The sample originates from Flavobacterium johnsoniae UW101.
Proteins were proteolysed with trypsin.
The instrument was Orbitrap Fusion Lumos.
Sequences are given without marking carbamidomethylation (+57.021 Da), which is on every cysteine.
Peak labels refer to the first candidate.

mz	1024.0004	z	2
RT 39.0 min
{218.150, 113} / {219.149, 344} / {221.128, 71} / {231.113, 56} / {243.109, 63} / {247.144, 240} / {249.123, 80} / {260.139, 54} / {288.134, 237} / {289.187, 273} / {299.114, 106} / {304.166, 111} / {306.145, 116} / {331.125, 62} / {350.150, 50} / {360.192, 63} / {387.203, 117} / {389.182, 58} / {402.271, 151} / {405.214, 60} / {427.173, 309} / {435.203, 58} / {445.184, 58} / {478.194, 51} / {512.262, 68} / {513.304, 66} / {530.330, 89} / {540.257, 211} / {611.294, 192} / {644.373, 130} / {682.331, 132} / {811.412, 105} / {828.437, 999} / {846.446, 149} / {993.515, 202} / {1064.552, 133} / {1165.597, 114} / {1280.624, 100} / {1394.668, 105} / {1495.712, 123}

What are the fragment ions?
y(2) 218.150, a(2) 219.149, internal TF-28 221.128, internal TF-18 231.113, internal NQ 243.109, b(2) 247.144, internal TF 249.123, internal FGT-18 288.134, y(3) 289.187, b(3) 304.166, internal FGT 306.145, internal TND 331.125, internal FW[+15.9949] 350.150, b(4)-18 387.203, y(4) 402.271, b(4) 405.214, internal W[+15.9949]NQ 445.184, internal FTND 478.194, y(5)-17 513.304, y(5) 530.330, y(6) 644.373, y(7) 846.446, y(8) 993.515, y(9) 1064.552, y(10) 1165.597, y(11) 1280.624, y(12) 1394.668, y(13) 1495.712

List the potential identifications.
VFGTFTNDTAFW[+15.9949]NQIAAK (90%)